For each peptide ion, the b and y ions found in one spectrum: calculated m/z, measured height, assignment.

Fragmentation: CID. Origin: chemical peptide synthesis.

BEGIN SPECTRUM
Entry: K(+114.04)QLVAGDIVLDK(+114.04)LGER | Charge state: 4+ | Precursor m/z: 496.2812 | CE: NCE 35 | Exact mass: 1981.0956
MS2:
175.119|2% <y1>
186.106|2% <b2++>
242.648|3% <b3++>
292.182|26% <b4++>
304.162|2% <y2>
315.510|1% <y7+++>
327.700|17% <b5++>
348.533|1% <y8+++>
356.211|6% <b6++>
358.706|5% <y5++>
361.183|23% <y3>
371.204|10% <b2>
386.228|10% <y9+++>
413.725|6% <b7++>
416.220|10% <y6++>
424.570|3% <y10+++>
443.577|15% <y11+++>
467.256|65% <y12+++>
470.267|31% <b8++>
472.762|24% <y7++>
474.267|10% <y4>
484.288|32% <b3>
503.619|3% <b12+++>
519.801|8% <b9++>
522.296|48% <y8++>
537.974|8% <y14+++>
541.314|12% <b13+++>
560.321|3% <b14+++>
576.343|6% <b10++>
578.838|17% <y9++>
583.356|20% <b4>
603.335|2% <b15+++>
633.856|5% <b11++>
636.351|14% <y10++>
654.393|9% <b5>
664.862|35% <y11++>
700.381|100% <y12++>
711.415|2% <b6>
716.405|2% <y5>
749.915|30% <y13++>
754.925|18% <b12++>
806.457|4% <y14++>
826.442|8% <b7>
831.432|1% <y6>
END SPECTRUM

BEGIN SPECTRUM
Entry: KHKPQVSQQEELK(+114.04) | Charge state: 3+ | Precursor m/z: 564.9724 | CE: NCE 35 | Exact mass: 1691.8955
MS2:
261.156|43% <y1>
266.161|7% <b2>
359.722|7% <b6++>
374.240|19% <y2>
394.256|3% <b3>
403.238|4% <b7++>
467.267|6% <b8++>
491.309|1% <b4>
503.282|7% <y3>
531.296|6% <b9++>
537.775|3% <y8++>
595.817|18% <b10++>
632.325|2% <y4>
650.331|7% <y10++>
660.339|32% <b11++>
714.378|10% <y11++>
716.881|100% <b12++>
760.384|1% <y5>
782.908|99% <y12++>
975.474|3% <y7>
1299.654|3% <y10>
END SPECTRUM

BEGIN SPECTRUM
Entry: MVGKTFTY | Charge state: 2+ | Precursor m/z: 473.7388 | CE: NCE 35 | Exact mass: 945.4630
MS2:
182.081|7% <y1>
231.116|27% <b2>
283.129|3% <y2>
383.202|2% <b7++>
408.219|2% <y7++>
416.233|2% <b4>
531.245|1% <y4>
664.349|3% <b6>
716.361|100% <y6>
765.396|12% <b7>
815.430|15% <y7>
END SPECTRUM